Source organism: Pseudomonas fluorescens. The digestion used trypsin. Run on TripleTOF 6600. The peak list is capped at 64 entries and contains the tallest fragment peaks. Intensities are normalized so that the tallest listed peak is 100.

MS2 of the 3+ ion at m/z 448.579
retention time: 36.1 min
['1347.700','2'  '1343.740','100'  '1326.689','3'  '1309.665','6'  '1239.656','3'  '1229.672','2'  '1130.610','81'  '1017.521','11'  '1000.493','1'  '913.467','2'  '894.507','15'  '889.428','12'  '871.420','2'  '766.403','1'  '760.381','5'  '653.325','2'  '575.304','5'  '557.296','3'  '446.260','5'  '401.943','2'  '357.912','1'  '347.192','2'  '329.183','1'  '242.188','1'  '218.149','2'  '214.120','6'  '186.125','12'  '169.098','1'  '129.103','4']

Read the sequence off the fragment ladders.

A neutral mass of 1342.715 Da follows from the precursor at m/z 448.579 with charge 3+.

y ions read from the C-terminal end; the starting point is water plus a proton (19.018):
y2 218.149: +199.131 = a gap consistent with A + K
y3 347.192: +129.043 = E
y4 446.260: +99.068 = V
y5 575.304: +129.044 = E
y7 760.381: +185.077 = a gap consistent with A + N, or G + Q
y8 889.428: +129.047 = E
y9 1017.521: +128.093 = K
y10 1130.610: +113.089 = L/I
y11 1229.672: +99.062 = V
Remainder from the last y ion to MH+: 114.05 = N

Partial sequence: NVLKE[gap 185.077]EVE[gap 199.131]. L is written for L/I.

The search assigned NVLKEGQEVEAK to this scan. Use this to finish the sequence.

185.077 = GQ (calculated 185.080)
199.131 = AK (calculated 199.132)
Total: 1342.709 Da calculated, 1342.715 Da from the precursor.

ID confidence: near certain
Assignments:
129.103: y1-H2O
186.125: a2
214.120: b2
218.149: y2
242.188: internal-LK
329.183: y3-H2O
347.192: y3
446.260: y4
557.296: y5-H2O
575.304: y5
760.381: y7
871.420: y8-H2O
889.428: y8
1000.493: y9-NH3
1017.521: y9
1130.610: y10
1229.672: y11